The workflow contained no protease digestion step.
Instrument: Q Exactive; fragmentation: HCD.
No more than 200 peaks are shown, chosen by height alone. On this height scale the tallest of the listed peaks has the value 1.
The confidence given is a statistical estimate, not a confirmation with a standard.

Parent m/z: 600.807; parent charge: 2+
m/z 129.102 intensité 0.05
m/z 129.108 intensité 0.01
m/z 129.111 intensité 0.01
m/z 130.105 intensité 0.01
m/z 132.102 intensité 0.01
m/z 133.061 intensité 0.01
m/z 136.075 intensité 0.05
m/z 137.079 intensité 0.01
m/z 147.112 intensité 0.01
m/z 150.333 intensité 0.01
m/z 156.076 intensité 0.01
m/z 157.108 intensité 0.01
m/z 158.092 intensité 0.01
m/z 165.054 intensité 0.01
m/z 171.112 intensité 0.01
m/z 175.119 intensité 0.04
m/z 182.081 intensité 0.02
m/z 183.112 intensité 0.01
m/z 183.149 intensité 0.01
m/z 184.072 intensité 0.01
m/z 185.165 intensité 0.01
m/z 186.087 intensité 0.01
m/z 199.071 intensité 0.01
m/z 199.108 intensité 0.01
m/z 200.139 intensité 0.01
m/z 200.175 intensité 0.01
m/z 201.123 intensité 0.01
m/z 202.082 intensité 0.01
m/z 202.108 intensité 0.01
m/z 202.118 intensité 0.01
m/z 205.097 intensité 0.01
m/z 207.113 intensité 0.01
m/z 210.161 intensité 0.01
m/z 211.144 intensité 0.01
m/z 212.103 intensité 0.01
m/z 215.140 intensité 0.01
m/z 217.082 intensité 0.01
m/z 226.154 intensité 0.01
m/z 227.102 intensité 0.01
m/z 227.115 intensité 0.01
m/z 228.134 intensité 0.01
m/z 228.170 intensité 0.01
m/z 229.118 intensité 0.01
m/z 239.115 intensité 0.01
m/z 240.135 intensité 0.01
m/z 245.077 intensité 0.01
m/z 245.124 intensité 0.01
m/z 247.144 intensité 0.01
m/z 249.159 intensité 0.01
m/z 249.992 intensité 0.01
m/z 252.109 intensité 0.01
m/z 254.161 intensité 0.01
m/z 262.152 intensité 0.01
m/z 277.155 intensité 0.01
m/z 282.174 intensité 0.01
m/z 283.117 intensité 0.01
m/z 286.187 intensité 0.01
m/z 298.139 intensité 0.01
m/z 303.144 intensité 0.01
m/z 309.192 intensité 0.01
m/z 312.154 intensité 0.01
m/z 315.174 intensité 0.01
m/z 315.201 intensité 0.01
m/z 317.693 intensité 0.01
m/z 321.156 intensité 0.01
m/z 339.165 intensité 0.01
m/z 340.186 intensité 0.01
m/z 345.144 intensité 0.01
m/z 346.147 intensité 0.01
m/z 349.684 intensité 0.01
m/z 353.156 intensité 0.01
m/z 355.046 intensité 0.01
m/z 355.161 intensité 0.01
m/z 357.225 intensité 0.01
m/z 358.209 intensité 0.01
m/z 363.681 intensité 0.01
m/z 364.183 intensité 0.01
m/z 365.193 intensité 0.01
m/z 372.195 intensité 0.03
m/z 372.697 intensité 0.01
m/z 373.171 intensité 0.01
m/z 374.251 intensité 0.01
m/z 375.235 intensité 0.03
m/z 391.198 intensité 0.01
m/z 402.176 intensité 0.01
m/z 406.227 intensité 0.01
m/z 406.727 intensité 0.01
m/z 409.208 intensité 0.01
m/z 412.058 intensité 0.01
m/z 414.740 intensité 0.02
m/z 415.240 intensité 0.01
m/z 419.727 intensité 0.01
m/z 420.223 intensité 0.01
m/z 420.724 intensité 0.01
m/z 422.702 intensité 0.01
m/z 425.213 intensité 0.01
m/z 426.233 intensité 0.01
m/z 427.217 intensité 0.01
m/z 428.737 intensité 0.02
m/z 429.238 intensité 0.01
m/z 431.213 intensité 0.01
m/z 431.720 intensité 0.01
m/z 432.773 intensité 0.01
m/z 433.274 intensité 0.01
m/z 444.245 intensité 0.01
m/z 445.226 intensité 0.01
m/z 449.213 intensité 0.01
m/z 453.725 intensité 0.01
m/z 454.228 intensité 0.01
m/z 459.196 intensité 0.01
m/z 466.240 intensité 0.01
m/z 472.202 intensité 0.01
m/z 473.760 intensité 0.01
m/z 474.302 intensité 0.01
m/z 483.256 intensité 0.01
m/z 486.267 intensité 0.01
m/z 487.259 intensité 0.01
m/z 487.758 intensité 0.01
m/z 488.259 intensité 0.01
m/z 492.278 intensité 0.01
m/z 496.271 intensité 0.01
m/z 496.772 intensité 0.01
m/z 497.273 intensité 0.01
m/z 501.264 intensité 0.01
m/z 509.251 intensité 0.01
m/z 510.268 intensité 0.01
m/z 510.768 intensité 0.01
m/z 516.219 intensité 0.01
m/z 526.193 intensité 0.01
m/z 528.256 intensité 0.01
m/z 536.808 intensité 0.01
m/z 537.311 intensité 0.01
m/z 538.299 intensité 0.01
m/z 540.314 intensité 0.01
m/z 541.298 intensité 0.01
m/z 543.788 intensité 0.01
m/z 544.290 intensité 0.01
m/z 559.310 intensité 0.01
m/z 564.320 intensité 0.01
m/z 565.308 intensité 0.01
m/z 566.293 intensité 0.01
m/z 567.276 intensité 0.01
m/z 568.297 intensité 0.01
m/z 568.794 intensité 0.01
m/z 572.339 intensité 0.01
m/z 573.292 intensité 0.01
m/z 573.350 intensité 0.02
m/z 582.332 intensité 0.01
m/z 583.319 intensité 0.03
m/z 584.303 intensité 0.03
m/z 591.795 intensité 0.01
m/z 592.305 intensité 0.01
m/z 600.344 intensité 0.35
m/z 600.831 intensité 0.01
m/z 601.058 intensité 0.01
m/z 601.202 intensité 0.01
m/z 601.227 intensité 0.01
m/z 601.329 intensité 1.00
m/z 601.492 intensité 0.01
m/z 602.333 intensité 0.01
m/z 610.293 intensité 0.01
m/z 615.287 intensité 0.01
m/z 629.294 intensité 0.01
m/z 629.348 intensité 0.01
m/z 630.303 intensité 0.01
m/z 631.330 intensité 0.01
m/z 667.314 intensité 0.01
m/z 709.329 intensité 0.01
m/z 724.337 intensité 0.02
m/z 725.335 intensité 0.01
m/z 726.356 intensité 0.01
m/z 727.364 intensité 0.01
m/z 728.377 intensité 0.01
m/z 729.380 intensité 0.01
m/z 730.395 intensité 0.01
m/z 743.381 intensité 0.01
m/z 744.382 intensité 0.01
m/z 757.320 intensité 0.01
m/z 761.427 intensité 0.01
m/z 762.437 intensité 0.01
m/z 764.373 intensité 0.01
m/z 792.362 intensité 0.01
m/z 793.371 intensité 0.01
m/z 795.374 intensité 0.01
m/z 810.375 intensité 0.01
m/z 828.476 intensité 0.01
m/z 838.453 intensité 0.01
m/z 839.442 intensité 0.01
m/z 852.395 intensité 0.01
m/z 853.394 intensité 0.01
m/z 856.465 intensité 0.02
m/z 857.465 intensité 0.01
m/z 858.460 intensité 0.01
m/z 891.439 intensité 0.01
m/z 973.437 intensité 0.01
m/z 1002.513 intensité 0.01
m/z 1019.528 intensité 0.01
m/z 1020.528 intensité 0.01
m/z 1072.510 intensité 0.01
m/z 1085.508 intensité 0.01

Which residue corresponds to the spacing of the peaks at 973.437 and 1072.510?
Observed difference: 99.073. Matching residue: valine (V). Residue mass: 99.068.

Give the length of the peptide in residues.
9 residues.

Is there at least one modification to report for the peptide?
Negative.

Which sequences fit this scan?
KVYTHNLYY 99%

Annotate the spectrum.
- immonium Y, 136.075
- immonium Y iso1, 137.079
- y1, 182.081
- a2, 200.175
- b2-H2O, 210.161
- b2-NH3, 211.144
- b2, 228.170
- b5^2, 315.174
- y2, 345.144
- y2 iso1, 346.147
- internal THN, 353.156
- b6-NH3^2, 363.681
- internal VYT, 364.183
- internal HNL, 365.193
- b6^2, 372.195
- b6^2 iso1, 372.697
- internal NLY, 391.198
- internal YTH, 402.176
- b7-H2O^2, 419.727
- b7-NH3^2, 420.223
- b7-NH3^2 iso1, 420.724
- b7^2, 428.737
- b7^2 iso1, 429.238
- internal THNL, 466.240
- b4, 492.278
- b8-H2O^2, 501.264
- b8^2, 510.268
- b8^2 iso1, 510.768
- internal YTHN, 516.219
- internal HNLY, 528.256
- parent-H2O^2, 591.795
- y5, 709.329
- b6-NH3, 726.356
- b6-NH3 iso1, 727.364
- b6, 743.381
- b6 iso1, 744.382
- y6-H2O, 792.362
- y6-H2O iso1, 793.371
- y6, 810.375
- a7, 828.476
- b7-H2O, 838.453
- b7-NH3, 839.442
- b7, 856.465
- b7 iso1, 857.465
- y7, 973.437
- b8, 1019.528
- b8 iso1, 1020.528
- y8, 1072.510